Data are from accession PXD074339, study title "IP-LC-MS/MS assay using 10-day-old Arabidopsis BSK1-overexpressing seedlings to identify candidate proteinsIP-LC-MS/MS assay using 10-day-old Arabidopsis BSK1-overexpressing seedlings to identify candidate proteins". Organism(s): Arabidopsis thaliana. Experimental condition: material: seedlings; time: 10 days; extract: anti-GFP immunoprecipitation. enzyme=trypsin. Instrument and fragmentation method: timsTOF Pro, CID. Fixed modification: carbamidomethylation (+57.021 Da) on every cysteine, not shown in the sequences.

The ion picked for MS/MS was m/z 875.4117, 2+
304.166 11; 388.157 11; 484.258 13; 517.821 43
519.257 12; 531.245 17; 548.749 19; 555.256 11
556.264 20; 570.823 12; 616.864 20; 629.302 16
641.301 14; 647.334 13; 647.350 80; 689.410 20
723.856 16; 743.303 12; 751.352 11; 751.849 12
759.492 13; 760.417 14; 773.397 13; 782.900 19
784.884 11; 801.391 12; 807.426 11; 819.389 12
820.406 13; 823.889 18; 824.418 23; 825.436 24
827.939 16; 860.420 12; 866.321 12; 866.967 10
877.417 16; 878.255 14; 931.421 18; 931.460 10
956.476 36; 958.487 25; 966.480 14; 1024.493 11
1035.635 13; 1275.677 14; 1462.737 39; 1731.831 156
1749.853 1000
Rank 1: EGTPYVFHGDKQSER
How sure: highly likely, 90%
Elemental formula: C76H112N22O26
Calculated monoisotopic mass: 1748.8118 Da
Share of listed intensity explained: 12%
Cleavages seen: 6 of 14
Measured neutral mass: 1748.809 Da
Peak identities: y2+ at 304.166 | y4+ at 519.257 | b6-H2O+ at 629.302 | y5+ at 647.350 | y7-H2O+ at 801.391 | y7+ at 819.389 | b8+ at 931.421 | y8+ at 956.476 | y12+ at 1462.737